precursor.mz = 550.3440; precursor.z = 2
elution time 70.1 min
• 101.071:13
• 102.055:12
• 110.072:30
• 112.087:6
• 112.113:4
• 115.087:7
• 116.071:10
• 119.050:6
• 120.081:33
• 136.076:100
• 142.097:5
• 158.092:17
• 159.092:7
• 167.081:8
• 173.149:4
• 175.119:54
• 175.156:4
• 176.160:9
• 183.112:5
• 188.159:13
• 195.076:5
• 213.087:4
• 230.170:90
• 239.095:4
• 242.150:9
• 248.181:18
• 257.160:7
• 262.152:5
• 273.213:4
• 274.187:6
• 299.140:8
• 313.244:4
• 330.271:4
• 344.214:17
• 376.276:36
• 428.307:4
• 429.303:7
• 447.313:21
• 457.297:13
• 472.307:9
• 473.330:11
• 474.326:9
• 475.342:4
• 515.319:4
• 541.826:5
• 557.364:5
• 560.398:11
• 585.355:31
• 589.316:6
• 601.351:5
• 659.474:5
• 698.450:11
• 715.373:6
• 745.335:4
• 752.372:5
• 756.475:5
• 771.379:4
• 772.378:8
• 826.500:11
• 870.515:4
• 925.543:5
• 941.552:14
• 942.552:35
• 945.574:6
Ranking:
- (tmt)-NLQLQVR	0.99
Modified residues: a TMT 6/10/11-plex tag on the N-terminus
Intensity explained: 34%
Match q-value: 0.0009
Source protein: Inter-alpha-trypsin inhibitor heavy chain 4 (ITIH4, A0A8C0M760)
Taxon: Canis lupus
Measured neutral mass: 1098.673 Da
Marked peaks: 230.170 is cleaved tag, 175.119 is y1, 585.355 is b3, 158.092 is y1-NH3, 344.214 is b1, 457.297 is b2, 101.071 is Q immonium, 826.500 is b5, 429.303 is a2, 257.160 is y2-NH3, 112.087 is R-NH3 immonium, 274.187 is y2, 557.364 is a3, 541.826 is parent-NH3^2+, 756.475 is y6

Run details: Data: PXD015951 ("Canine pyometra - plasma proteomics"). Organism(s): Canis lupus familiaris. Recorded for this sample: material: blood plasma. Digest: trypsin. Instrument of acquisition: Q Exactive Plus.